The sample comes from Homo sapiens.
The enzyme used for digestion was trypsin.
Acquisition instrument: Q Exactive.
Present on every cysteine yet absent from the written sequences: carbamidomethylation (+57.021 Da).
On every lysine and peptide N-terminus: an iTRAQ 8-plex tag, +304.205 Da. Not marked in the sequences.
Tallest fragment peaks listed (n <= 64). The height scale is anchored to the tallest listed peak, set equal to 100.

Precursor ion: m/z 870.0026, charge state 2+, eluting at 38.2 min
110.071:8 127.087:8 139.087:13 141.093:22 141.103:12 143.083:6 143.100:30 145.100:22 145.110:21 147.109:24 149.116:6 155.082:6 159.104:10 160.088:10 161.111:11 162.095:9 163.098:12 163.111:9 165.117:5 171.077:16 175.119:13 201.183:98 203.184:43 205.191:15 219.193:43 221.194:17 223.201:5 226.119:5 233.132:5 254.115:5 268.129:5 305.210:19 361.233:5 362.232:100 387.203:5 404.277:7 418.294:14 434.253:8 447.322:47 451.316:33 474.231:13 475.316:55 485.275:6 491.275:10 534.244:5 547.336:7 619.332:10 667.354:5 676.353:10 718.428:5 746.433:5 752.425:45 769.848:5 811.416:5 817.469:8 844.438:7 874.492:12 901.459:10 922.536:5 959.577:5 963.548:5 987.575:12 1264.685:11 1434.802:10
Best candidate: GLP(+15.99)GTAGLP(+15.99)GMK (toss-up) / GLP(+15.99)GTAGLPGM(+15.99)K (long shot)
Assignments (best match): 305.21 cleaved tag | 362.23 b1 | 447.32 a2 | 451.32 y1 | 475.32 b2 | 746.43 b5 | 752.43 y4 | 817.47 b6 | 874.49 b7 | 922.54 y6 | 959.58 a8 | 987.58 b8 | 1264.69 y10